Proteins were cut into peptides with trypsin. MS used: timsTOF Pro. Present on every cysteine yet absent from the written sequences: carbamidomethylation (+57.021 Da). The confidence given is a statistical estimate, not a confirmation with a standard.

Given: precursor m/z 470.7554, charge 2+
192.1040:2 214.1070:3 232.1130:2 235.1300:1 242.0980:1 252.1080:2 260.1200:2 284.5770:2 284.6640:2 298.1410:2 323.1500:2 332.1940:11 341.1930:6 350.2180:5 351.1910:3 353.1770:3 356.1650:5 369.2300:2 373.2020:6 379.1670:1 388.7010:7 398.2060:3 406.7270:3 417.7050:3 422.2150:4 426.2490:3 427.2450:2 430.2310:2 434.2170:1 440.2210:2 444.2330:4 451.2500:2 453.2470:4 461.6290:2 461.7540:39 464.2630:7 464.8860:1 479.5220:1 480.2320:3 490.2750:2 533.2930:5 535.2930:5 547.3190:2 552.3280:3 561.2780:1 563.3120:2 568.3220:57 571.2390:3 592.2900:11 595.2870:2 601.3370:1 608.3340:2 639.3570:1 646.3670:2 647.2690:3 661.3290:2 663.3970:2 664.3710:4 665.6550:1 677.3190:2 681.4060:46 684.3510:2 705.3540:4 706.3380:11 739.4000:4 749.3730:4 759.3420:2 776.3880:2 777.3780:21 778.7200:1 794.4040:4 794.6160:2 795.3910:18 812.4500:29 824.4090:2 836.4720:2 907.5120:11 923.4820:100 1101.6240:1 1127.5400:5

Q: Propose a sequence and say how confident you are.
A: QMLVHNAK (99%)

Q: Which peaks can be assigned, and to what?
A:
  332.1940 y3
  235.1300 y4^2+
  568.3220 y5
  284.6640 y5^2+
  681.4060 y6
  812.4500 y7
  406.7270 y7^2+
  794.4040 b7
  242.0980 b2-18
  356.1650 b3-17
  592.2900 b5-17
  705.3540 b6-18
  706.3380 b6-17
  353.1770 b6-18^2+
  776.3880 b7-18
  777.3780 b7-17
  388.7010 b7-18^2+
  232.1130 a2
  461.7540 prec-18^2+
  252.1080 internal HN
  323.1500 internal HNA
  350.2180 internal LVH
  422.2150 internal VHNA
  464.2630 internal LVHN

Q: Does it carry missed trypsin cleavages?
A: Missed sites: 0.

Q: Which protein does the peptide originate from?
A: V-type proton ATPase subunit E1 (AM587_10017167, A0A0W8C8P9), residues 41 to 48 (not unique: other genes encoding it, 1).

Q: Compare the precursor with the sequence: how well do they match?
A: Taking 470.7553 as the calculated m/z, the error equals +0.2 ppm.